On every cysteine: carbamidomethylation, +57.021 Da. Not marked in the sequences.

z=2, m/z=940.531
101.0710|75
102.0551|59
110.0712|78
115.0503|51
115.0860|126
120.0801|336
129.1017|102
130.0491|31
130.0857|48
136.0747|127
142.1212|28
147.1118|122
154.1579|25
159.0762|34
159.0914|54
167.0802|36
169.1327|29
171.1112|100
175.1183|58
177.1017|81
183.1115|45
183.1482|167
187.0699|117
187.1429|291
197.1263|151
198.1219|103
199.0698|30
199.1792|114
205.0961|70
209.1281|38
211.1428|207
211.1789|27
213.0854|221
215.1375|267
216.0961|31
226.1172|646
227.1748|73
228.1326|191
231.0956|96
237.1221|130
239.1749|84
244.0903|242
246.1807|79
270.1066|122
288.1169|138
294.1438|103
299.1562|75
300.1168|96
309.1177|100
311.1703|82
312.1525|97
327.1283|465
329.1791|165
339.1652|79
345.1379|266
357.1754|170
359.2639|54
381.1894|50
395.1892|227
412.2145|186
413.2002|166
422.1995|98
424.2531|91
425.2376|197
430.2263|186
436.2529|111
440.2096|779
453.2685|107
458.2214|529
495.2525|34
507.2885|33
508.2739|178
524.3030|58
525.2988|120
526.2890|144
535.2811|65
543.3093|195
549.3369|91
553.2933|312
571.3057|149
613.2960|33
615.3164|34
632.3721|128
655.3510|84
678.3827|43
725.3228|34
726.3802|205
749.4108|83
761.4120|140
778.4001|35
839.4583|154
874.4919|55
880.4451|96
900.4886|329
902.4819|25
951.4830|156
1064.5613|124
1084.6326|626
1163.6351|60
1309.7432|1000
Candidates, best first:
1. IGGETLPQPLIEAMALVK - 99%
Modifications: none
Formula: C85H146N20O25S
Calculated mass: 1879.0489 Da
Intensity explained: 45%
Order not shown by the fragments: I1-G2, P7-Q8, P9-L10, A13-A15
Fragment matches: 101.0710: imm(Q) | 102.0551: imm(E) | 129.1017: y1-H2O | 130.0857: y1-NH3 | 147.1118: y1 | 171.1112: b2 | 228.1326: b3 | 244.0903: int(GGE) | 246.1807: y2 | 270.1066: int(GET-H2O) | 288.1169: int(GET) | 329.1791: a4 | 339.1652: b4-H2O | 345.1379: int(GGET) | 357.1754: b4 | 359.2639: y3 | 430.2263: a5 | 436.2529: int(LPQP) | 440.2096: b5-H2O | 453.2685: int(PLIE) | 458.2214: b5 | 524.3030: int(PLIEA) | 543.3093: a6 | 549.3369: int(PQPLI) | 553.2933: b6-H2O | 571.3057: b6 | 632.3721: y6 | 761.4120: y7 | 778.4001: b8-H2O | 874.4919: y8 | 1084.6326: y10 | 1309.7432: y12

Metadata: Proteolysis: trypsin. What were the spectra measured on? Q Exactive. Charge deconvolution was applied to those fragments whose charge was readable.